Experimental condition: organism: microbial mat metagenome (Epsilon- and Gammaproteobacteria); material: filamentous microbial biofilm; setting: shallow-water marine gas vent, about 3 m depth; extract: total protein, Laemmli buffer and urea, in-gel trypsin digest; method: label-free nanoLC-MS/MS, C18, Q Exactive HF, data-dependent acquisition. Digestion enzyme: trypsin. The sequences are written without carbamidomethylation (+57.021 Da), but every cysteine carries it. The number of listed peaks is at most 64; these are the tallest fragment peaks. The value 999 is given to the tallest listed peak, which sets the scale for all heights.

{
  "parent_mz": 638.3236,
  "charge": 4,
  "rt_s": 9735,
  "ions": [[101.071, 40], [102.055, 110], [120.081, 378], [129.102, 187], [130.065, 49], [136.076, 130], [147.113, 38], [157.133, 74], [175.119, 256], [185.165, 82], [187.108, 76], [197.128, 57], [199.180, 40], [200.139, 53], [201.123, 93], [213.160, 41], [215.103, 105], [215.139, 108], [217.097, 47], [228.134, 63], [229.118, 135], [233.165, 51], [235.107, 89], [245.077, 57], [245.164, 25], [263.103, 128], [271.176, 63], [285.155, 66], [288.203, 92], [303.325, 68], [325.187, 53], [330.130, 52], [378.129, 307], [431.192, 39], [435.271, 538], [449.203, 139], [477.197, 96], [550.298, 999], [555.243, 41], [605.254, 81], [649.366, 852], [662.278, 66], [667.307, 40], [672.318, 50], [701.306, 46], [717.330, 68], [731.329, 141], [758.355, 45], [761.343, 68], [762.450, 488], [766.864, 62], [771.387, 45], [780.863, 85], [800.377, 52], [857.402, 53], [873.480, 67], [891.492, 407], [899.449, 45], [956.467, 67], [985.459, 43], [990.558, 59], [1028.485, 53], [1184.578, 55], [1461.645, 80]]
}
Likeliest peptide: FDDVQGVQEAKDEVVEIVDFLR, confident, 99%
Calculated mass: 2549.2649 Da
Precursor mass error: +0.1 ppm
Matched intensity: 79%
Cleavages seen: 15 of 21
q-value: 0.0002
Precursor neutral mass: 2549.265 Da
Residues the ladder does not order: F1-D2, Q8-E13
Fragment ions: 101.071 is Imm-Q, 102.055 is Imm-E, 120.081 is Imm-F, 175.119 is y1, 185.165 is int(IV-CO), 187.108 is int(DV-CO), 200.139 is int(AK), 201.123 is int(EV-CO), 213.160 is int(IV), 215.103 is int(DV), 228.134 is int(VQ), 229.118 is int(EV), 235.107 is a2, 245.077 is int(DE), 263.103 is b2, 271.176 is y2-NH3, 285.155 is int(VQG), 288.203 is y2, 325.187 is y5^2, 330.130 is int(DDV), 378.129 is b3, 435.271 is y3, 449.203 is a4, 477.197 is b4, 550.298 is y4, 605.254 is b5, 649.366 is y5, 662.278 is b6, 731.329 is b13^2, 761.343 is b7, 762.450 is y6, 780.863 is b14^2, 873.480 is y7-H2O, 891.492 is y7, 990.558 is y8, 1461.645 is b13